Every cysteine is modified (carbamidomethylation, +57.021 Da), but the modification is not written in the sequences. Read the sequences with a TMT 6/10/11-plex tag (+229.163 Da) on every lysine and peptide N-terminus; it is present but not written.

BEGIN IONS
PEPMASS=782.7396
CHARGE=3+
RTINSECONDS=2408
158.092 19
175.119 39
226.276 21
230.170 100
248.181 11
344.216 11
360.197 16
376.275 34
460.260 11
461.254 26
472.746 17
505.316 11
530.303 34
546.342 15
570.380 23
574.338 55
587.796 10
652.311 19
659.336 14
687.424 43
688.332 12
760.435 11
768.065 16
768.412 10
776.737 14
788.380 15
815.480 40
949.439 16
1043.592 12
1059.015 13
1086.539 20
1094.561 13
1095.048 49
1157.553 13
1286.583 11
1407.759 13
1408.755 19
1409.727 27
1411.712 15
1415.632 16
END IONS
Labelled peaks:
y1 +R: 175.119
y4 +GAG: 360.197
y6 +GL: 530.303
y7 +E: 659.336
y8 +E: 788.380
y9²⁺ +R: 472.746
y11²⁺ +TE: 587.796
y12²⁺ +E: 652.311
b3 +SGS: 461.254
b4 +L: 574.338
b5 +L: 687.424
b6 +Q: 815.480
b8 +VE: 1043.592
b19²⁺: 1086.539
y1-NH3: 158.092
y11-NH3: 1157.553
y12-NH3: 1286.583
y13-NH3: 1415.632
a4: 546.342
p-H2O³⁺: 776.737
cleaved tag: 230.170
Likeliest peptide: SGSLLQVEETEREEGLGAGR
How sure: 0.99
Molecular formula: C94[13C]4H165N28[15N]O37 | Precursor mass error: -2.4 ppm | Intensity explained: 62% | Bond coverage: 12 of 19 | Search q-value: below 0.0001 | Organism: Homo sapiens | Neutral mass: 2345.197 Da | Order taken from the database: S1-S3, V7-E8, T10-E11, G15-L16, G17-G19

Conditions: This sample is of Homo sapiens origin. Sample conditions: strain: SaOS-2; material: osteosarcoma cells; tmt mix: MST4 overexpression and empty vector control, three replicates each. The protease here was trypsin. How were the spectra acquired? On Orbitrap Fusion, using HCD.